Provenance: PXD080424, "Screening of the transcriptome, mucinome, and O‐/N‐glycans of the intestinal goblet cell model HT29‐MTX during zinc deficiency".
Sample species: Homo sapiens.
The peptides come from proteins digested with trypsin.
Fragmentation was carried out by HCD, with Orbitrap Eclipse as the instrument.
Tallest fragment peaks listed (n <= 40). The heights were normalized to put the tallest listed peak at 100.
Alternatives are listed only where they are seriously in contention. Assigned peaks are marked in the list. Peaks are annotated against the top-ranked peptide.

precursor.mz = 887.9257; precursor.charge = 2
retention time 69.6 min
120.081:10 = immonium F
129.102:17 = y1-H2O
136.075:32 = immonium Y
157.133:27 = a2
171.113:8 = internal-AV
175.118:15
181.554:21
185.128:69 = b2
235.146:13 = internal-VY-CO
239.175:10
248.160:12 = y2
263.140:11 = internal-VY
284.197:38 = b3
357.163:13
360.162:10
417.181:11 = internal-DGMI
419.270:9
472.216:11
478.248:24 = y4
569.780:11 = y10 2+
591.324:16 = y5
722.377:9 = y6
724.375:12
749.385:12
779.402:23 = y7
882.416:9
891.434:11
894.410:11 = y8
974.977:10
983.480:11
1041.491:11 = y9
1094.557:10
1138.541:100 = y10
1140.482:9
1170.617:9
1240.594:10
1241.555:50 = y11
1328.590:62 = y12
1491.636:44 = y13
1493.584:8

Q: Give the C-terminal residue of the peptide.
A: Lysine, written K.

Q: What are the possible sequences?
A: IAVYSCPFDGMITETK (99%)